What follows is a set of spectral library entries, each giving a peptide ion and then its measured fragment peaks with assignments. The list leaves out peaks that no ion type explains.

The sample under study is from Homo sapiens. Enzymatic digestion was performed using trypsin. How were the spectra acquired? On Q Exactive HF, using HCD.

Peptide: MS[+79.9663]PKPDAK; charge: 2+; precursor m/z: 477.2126
129.103, 304 y1-H2O; 130.087, 91 y1-NH3
147.113, 165 y1; 200.140, 68 y2-H2O
201.070, 43 b2-H3PO4; 201.124, 25 y2-NH3
218.151, 784 y2; 226.156, 46 int PK
299.047, 46 b2; 328.193, 45 y6^2+
341.183, 25 int KPD; 362.704, 44 y7-H3PO4^2+
426.219, 78 b4-H3PO4; 428.225, 1000 parent-H3PO4^2+
430.231, 159 y4; 438.235, 33 int PKPD
558.326, 22 y5; 637.368, 18 y6-H2O
638.299, 488 b6-H3PO4; 655.379, 84 y6
709.337, 39 b7-H3PO4; 724.401, 31 y7-H3PO4
736.275, 35 b6
Posterior probability: 99%

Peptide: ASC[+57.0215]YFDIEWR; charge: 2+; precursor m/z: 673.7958
120.081, 1000 imm. F; 133.043, 212 imm. C(cam)
136.076, 196 imm. Y; 175.119, 278 y1
301.096, 190 b3-H2O; 358.161, 76 int DIE
361.198, 220 y2; 603.327, 213 y4
718.348, 176 y5; 865.421, 385 y6
1028.478, 229 y7
Posterior probability: 99%